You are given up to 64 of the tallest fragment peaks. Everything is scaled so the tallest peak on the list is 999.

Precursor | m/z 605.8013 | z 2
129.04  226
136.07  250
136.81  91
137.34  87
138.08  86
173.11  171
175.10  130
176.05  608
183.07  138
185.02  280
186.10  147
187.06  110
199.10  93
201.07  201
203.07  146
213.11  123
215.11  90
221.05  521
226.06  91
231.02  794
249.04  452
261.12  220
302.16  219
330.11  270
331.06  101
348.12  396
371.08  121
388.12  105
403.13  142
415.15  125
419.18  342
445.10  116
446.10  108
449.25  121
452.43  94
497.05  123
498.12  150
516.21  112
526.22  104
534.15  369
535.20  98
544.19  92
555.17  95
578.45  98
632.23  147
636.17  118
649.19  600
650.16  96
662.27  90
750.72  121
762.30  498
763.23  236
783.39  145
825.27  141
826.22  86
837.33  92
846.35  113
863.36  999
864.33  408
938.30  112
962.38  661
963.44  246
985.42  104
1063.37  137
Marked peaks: 129.04 is y1-H2O; 221.05 is a2; 231.02 is b2-H2O; 249.04 is b2; 261.12 is y2; 330.11 is b3-H2O or y3-H2O; 348.12 is y3 or b3; 419.18 is y4; 449.25 is b4; 516.21 is y5-H2O; 534.15 is y5; 535.20 is y5 13C; 544.19 is b5-H2O; 632.23 is y6-NH3; 649.19 is y6; 650.16 is y6 13C; 762.30 is y7; 763.23 is y7 13C; 863.36 is y8; 864.33 is y8 13C; 962.38 is y9; 963.44 is y9 13C; 1063.37 is y10
Proposed peptides:
#1 FTVTLDDASNK	99%
Modified residues: none; Formula: C52H83N13O20; Precursor error: +0.3 ppm; Explained intensity: 59%; Taxon: Trichodesmium erythraeum; Observed mass: 1209.588 Da

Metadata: Material from Trichodesmium erythraeum IMS101 was analysed. The sample: strain: IMS101. Proteolysis: trypsin. Spectrometer: Orbitrap Fusion. Fragment m/z values are accurate only to about 0.5.